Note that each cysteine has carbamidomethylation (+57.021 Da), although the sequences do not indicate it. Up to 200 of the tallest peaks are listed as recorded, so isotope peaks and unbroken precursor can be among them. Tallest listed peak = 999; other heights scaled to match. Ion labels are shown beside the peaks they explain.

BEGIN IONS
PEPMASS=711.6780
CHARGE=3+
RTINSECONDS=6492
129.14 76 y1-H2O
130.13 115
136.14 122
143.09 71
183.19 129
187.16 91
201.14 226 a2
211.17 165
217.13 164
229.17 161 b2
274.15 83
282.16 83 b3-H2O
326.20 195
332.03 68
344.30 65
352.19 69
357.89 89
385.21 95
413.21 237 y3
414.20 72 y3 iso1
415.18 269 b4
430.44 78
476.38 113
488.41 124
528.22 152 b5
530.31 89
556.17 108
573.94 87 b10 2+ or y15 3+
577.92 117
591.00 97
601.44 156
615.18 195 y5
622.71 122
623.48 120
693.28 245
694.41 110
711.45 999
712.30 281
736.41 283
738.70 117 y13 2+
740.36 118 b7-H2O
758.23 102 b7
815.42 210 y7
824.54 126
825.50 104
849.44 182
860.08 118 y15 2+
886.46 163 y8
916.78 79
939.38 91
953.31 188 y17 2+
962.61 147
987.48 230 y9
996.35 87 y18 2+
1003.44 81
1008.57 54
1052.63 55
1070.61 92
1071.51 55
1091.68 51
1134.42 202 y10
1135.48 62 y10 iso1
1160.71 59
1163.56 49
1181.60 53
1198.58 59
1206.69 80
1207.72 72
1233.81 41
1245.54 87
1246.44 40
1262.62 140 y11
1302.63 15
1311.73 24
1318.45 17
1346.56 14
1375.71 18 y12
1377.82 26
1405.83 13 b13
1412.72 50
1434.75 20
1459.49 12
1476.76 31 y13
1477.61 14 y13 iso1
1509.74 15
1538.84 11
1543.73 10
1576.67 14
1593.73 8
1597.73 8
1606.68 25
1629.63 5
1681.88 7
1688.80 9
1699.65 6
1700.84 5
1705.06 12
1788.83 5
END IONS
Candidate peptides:
1. (+42.01)-VSADLETIQM(+15.99)TASLAMHEK 90%
Modifications: acetylation on the N-terminus and oxidation on M10; Bonds covered: 14 of 18; Species: Danio rerio; Neutral mass: 2132.012 Da; Order not shown by the fragments: A3-D4, A15-M16, H17-K19

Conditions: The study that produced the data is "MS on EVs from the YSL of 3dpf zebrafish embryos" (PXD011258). The sample analysed here came from Danio rerio. Sample details: material: extracellular vesicles. Proteolysis: trypsin. Instrument: LTQ Orbitrap; fragmentation: HCD. MS2 resolution: low (0.5 m/z tolerance).